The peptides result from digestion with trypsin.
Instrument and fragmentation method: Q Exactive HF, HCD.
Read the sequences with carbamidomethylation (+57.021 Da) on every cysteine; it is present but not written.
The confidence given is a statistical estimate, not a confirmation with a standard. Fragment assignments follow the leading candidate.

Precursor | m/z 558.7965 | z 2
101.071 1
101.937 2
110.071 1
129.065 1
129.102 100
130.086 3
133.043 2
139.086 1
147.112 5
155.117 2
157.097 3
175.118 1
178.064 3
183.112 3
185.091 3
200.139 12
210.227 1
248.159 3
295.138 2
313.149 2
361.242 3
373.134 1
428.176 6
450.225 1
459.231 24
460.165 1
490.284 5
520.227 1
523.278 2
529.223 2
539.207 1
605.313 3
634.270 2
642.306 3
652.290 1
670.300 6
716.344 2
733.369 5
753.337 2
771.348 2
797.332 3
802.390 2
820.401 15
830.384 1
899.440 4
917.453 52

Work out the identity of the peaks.
| m/z | ion |
|---|---|
| 101.071 | imm. Q |
| 129.102 | y(1)-H2O |
| 130.086 | y(1)-NH3 |
| 147.112 | y(1) |
| 157.097 | internal-PS-CO |
| 183.112 | b(2)-NH3 |
| 185.091 | internal-PS |
| 200.139 | b(2) |
| 248.159 | y(2) |
| 295.138 | internal-PSQ-H2O |
| 313.149 | internal-PSQ |
| 361.242 | y(3) |
| 373.134 | internal-QDE |
| 428.176 | internal-PSQD |
| 450.225 | y(8)-H2O++ |
| 459.231 | y(8)++ |
| 460.165 | internal-SQDE |
| 490.284 | y(4) |
| 523.278 | y(9)++ |
| 605.313 | y(5) |
| 670.300 | internal-PSQDEL |
| 716.344 | y(6)-NH3 |
| 733.369 | y(6) |
| 802.390 | y(7)-H2O |
| 820.401 | y(7) |
| 899.440 | y(8)-H2O |
| 917.453 | y(8) |

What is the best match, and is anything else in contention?
AKPSQDELTK, 0.99

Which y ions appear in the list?
y1, y2, y3, y4, y5, y6, y7, y8 and y9.